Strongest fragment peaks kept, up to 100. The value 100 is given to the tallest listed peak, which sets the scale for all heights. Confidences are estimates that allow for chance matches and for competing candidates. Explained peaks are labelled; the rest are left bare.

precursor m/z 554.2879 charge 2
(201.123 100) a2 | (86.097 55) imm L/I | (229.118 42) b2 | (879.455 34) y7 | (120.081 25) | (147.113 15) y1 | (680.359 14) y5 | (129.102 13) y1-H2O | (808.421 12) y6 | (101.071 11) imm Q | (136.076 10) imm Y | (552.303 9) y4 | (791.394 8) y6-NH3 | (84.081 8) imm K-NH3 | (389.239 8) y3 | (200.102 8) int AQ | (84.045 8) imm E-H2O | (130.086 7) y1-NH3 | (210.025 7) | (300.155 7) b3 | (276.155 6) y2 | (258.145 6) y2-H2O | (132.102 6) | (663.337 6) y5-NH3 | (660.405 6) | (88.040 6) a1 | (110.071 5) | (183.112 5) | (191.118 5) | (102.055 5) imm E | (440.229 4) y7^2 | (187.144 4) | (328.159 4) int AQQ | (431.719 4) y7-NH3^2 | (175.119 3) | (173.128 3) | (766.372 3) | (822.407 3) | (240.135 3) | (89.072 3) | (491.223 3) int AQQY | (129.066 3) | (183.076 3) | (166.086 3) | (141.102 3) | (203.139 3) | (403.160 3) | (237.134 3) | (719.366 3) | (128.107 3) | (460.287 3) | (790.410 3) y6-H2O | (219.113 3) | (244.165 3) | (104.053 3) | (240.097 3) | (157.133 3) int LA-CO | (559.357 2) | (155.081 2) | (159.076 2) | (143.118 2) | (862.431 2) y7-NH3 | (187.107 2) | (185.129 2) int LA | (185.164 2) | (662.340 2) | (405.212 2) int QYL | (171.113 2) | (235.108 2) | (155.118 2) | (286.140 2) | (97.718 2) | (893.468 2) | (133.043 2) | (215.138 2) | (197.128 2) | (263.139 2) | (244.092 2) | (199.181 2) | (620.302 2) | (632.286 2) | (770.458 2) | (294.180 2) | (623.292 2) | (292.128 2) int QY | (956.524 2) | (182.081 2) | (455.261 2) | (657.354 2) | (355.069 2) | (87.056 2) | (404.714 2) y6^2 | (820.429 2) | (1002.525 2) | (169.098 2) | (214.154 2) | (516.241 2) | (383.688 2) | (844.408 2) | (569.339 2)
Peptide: DLAQQYLEK
Probability: 0.99
Modifications: none
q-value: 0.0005
Residues the ladder does not order: D1-L2

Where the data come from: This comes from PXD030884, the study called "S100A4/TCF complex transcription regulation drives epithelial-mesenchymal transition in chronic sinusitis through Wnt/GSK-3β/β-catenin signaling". The sample derives from Homo sapiens. Experimental condition: material: nasal mucosa tissue; clinical group: chronic rhinosinusitis. The enzyme used for digestion was trypsin. Note that the data were acquired on Q Exactive HF with HCD fragmentation.